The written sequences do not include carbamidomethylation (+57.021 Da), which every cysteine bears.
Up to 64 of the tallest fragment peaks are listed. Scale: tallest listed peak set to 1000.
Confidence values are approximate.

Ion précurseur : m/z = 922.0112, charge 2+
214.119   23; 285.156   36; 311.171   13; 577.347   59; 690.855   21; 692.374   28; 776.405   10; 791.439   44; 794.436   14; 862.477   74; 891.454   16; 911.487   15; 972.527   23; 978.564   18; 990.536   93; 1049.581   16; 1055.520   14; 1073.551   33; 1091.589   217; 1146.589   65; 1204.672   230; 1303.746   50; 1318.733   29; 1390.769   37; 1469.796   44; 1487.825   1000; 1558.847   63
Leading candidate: AAAAAPSVLTQAVDAALFR
Confidence in the match: 99%
Close rivals: nothing close
Modified residues: none
Formula: C82H135N23O25
Share of listed intensity explained: 89%
Bonds covered: 12 of 18
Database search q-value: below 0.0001
Neutral mass: 1842.008 Da
Labelled peaks: {"y(5)": 577.347, "y(6)": 692.374, "y(7)": 791.439, "y(8)": 862.477, "y(9)": 990.536, "y(10)": 1091.589, "y(11)": 1204.672, "y(12)": 1303.746, "y(13)": 1390.769, "y(14)": 1487.825, "y(15)": 1558.847, "b(3)": 214.119, "b(4)": 285.156, "y(9)-H2O": 972.527, "y(14)-H2O": 1469.796, "int. AAAP": 311.171}

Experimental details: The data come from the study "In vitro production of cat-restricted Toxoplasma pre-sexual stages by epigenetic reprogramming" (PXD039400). Species in the dataset: Homo sapiens and Toxoplasma gondii RH. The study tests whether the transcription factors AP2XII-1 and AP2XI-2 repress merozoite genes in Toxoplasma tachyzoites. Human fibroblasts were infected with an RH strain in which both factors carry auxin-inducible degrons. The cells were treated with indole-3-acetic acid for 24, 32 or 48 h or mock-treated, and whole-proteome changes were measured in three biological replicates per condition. Recorded for this sample: strain: RH AP2XII-1 mAID / AP2XI-2 mAID; material: infected human foreskin fibroblast cells; genotype: AP2XII-1 and AP2XI-2 conditional double knockdown (auxin-inducible degron); treatment: indole-3-acetic acid (AP2 depletion); time: 48 h; medium: DMEM with 10% fetal bovine serum. For digestion, trypsin was used. The spectra were recorded on Q Exactive HF.